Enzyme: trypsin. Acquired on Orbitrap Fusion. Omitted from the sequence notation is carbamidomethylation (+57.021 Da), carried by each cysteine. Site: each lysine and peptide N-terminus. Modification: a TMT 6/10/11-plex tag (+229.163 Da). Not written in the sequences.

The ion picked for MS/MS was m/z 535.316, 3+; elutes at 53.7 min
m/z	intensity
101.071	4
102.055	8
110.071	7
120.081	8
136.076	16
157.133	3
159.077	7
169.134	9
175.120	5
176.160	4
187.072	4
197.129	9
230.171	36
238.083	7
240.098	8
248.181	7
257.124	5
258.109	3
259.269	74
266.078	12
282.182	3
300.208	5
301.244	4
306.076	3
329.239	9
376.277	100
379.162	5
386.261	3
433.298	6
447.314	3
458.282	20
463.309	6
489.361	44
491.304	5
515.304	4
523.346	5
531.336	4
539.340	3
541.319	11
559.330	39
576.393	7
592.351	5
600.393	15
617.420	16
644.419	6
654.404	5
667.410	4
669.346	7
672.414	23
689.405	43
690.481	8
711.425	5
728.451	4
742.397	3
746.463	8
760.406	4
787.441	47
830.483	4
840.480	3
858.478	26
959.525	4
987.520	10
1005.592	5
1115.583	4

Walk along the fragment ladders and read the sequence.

Neutral mass 1602.926 Da (precursor m/z 535.316, 3+).

y-ion ladder, read starting at the C-terminus, from H2O plus a proton (19.018):
y1 376.277: +357.259 = K(+229.16)
y2 489.361: +113.084 = L/I
y3 617.420: +128.059 = Q
y4 746.463: +129.043 = E
Remainder from the last y ion to MH+: 857.47 = a stretch that the mass alone does not identify

The b series goes from the N-terminus, and its starting value is a proton (1.007):
b1 329.239: +328.232 = V with the terminal +229.16
b2 458.282: +129.043 = E
b3 559.330: +101.048 = T
b4 672.414: +113.084 = L/I
b5 787.441: +115.027 = D
b6 858.478: +71.037 = A
b7 987.520: +129.042 = E
b8 1115.583: +128.063 = Q
Last b -> MH+ - H2O (whole peptide): 470.34 = possibly K(+229.16) + L/I (order not shown)

Spectrum assigned to VETLDAEQIK (calc. 1602.923 Da). The masses do not tell L from I, so that choice is not read from the ladders.

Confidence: 99%
Peaks accounted for:
376.277	y1+
489.361	y2+
617.420	y3+
746.463	y4+
329.239	b1+
458.282	b2+
559.330	b3+
672.414	b4+
787.441	b5+
858.478	b6+
987.520	b7+
1115.583	b8+
600.393	y3-NH3+
728.451	y4-H2O+
541.319	b3-H2O+
654.404	b4-H2O+
301.244	a1+
531.336	a3+
644.419	a4+
830.483	a6+
959.525	a7+
159.077	internal-DA-CO
187.072	internal-DA
240.098	internal-EQ-H2O
258.109	internal-EQ
101.071	immonium Q
102.055	immonium E
230.171	whole tag